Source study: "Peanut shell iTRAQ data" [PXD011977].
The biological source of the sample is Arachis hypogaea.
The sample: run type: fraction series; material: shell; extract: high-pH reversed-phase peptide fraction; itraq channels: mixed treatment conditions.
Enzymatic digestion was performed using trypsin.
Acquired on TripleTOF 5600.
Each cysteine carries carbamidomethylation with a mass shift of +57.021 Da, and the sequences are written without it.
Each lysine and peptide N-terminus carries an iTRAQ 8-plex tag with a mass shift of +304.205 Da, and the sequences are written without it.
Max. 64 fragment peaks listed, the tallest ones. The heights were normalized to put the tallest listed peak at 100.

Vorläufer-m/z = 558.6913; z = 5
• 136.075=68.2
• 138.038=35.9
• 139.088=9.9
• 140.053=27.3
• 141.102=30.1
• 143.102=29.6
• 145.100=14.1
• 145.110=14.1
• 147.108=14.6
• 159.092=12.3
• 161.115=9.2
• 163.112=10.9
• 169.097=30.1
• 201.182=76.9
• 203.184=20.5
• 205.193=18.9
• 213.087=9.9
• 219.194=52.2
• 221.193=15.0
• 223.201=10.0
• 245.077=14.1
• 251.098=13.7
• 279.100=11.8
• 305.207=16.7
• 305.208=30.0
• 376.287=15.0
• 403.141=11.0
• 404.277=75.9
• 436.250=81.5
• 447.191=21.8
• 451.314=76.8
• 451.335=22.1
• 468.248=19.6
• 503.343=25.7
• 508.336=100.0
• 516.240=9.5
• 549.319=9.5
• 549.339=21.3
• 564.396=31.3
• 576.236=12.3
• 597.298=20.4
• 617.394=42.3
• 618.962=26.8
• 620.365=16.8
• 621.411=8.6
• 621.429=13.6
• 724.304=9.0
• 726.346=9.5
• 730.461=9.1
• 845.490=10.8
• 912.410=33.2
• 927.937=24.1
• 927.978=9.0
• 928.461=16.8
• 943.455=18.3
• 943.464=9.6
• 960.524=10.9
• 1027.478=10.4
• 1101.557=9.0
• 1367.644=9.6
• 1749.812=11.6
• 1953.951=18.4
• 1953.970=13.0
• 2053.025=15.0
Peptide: VVNIDDYEDVPAYDELALK
Probability: 0.99
Other contenders: n/a
PTMs: only the fixed ones
Chemical formula: C112[13C]14H197N27[15N]2O41
Bond coverage: 9 of 18
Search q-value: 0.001
Organism: Arachis hypogaea
Observed mass: 2788.420 Da
Assignments: 451.314 = y1, 564.396 = y2, 404.277 = b1, 503.343 = b2, 617.394 = b3, 730.461 = b4, 845.490 = b5, 960.524 = b6, 1367.644 = b9, 376.287 = a1, 136.075 = imm. Y, 305.208 = whole tag